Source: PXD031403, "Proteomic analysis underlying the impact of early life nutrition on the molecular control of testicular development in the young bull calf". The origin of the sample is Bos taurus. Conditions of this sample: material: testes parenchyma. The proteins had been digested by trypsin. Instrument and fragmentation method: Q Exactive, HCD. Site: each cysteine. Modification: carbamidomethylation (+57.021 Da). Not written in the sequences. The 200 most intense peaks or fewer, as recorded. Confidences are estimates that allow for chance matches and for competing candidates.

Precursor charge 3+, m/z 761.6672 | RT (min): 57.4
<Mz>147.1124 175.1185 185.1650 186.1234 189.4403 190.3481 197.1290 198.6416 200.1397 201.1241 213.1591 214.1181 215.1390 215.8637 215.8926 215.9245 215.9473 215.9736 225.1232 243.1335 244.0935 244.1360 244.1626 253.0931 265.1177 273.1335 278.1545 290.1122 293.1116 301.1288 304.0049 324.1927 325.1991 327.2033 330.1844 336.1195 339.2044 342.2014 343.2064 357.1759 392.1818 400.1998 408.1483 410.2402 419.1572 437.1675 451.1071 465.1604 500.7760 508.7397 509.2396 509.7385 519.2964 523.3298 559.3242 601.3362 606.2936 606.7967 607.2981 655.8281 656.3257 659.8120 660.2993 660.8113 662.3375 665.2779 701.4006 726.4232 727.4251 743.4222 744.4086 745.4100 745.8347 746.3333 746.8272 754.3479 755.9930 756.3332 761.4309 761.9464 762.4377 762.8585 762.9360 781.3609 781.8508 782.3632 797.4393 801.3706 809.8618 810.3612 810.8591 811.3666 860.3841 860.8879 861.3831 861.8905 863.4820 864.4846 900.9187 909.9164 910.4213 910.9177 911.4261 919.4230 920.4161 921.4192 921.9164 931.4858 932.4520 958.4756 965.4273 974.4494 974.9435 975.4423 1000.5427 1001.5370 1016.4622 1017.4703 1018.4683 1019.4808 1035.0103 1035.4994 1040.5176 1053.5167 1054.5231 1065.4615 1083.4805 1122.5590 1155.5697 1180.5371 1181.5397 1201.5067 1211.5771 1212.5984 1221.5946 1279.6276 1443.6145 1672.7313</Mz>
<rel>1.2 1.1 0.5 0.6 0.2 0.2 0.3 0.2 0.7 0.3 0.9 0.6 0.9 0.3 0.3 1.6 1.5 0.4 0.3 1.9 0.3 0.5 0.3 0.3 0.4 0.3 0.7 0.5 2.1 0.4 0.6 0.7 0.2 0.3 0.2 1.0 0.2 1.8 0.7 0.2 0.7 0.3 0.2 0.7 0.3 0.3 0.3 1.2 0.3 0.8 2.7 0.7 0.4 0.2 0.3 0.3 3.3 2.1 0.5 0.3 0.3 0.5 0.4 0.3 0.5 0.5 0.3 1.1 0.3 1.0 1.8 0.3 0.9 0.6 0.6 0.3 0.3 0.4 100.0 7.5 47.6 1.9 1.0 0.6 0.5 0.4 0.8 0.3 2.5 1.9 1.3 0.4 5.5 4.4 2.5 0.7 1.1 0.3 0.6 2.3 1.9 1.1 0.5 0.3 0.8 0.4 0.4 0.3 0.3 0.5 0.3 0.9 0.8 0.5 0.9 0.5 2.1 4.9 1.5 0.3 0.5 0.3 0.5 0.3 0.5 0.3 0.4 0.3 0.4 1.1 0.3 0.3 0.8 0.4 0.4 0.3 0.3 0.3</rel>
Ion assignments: y1 = 147.1124, y2 = 278.1545, y4 = 519.2964, y8 = 1040.5176, y10++ = 659.8120, y12++ = 745.8347, y13++ = 781.3609, y14++ = 809.8618, y15++ = 860.3841, y16++ = 909.9164, y17++ = 974.4494, b3 = 336.1195, b4 = 465.1604, b6 = 665.2779, y16-H2O++ = 900.9187, y17-H2O++ = 965.4273, a4 = 437.1675, parent-NH3+++ = 755.9930, int. AGD = 244.0935, int. DQL = 357.1759, int. YEV = 392.1818, y12++ M+1 = 746.3333, parent-NH3+++ M+1 = 756.3332, y14++ M+1 = 810.3612, y14++ M+2 = 810.8591, y14++ M+3 = 811.3666, y15++ M+1 = 860.8879, y15++ M+2 = 861.3831, y15++ M+3 = 861.8905, y16++ M+1 = 910.4213, y16++ M+2 = 910.9177, y16++ M+3 = 911.4261, y17++ M+1 = 974.9435, y17++ M+2 = 975.4423
Rank 1: GDYEVTGAGDYDYSRDQLMK
Confidence: 0.99
Could also be: none found
Mods: none | Monoisotopic mass: 2281.9797 Da | Error: +0.0 ppm | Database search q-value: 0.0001 | From protein: Angiotensin-converting enzyme 2 (ACE2, Q58DD0) | Measured neutral mass: 2281.980 Da | Order not fixed by the main ion series: G1-Y3, G9-D10, Y11-D12, Y13-D16, Q17-L18